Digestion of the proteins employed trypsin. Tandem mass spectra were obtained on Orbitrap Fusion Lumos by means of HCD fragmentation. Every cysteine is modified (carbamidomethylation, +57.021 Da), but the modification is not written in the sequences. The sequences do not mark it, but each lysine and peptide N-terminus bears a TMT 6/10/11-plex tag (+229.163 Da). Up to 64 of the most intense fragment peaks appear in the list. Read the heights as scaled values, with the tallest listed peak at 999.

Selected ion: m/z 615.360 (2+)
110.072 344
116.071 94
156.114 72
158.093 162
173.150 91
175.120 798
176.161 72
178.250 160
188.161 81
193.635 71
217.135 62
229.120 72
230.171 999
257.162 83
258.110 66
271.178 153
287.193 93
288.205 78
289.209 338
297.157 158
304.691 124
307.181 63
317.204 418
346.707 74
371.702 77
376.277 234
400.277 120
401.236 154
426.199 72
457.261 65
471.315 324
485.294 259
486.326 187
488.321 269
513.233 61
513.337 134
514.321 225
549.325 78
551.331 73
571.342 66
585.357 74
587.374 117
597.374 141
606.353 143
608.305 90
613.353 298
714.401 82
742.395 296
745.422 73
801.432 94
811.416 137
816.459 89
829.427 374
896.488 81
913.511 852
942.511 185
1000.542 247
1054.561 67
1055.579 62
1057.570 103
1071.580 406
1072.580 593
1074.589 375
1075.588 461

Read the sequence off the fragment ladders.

The 2+ precursor ion, m/z 615.360, has neutral mass 1228.705 Da.

y series, C-terminal residue first, counted from water plus a proton (19.018):
y1 175.120: +156.102 = R
y2 288.205: +113.085 = L/I
y4 488.321: +200.116 = a gap, perhaps L/I + S, or T + V
y6 745.422: +257.101 = a gap, perhaps A + W, or C(+57.02) + P, or E + Q
y7 816.459: +71.037 = A
y8 913.511: +97.052 = P
Remaining mass between the last y ion and MH+: 316.20 = S with the terminal +229.16

Start at 1.007 (a proton) and follow the b series from the N-terminus:
b1 317.204: +316.197 = S with the terminal +229.16
b3 485.294: +168.090 = a gap, perhaps A + P
b4 613.353: +128.059 = Q
b5 742.395: +129.042 = E
b6 829.427: +87.032 = S
b7 942.511: +113.084 = L/I
Difference between MH+ less water and the last b ion: 269.19 = a gap, perhaps L/I + R

Result: SPAQESLLR, 1228.698 Da (calculated). Telling L from I takes more than these masses.

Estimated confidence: 99%
Fragment annotation: y1-NH3 = 158.093 | y1 = 175.120 | whole tag = 230.171 | internal QE = 258.110 | y2-NH3 = 271.178 | y2 = 288.205 | a1 = 289.209 | internal PAQ = 297.157 | b1 = 317.204 | internal PAQE = 426.199 | y8^2+ = 457.261 | b3 = 485.294 | y4 = 488.321 | internal PAQES = 513.233 | a4 = 585.357 | parent-H2O^2+ = 606.353 | b4 = 613.353 | a5 = 714.401 | b5 = 742.395 | y6 = 745.422 | a6 = 801.432 | b6-H2O = 811.416 | y7 = 816.459 | b6 = 829.427 | y8-NH3 = 896.488 | y8 = 913.511 | b7 = 942.511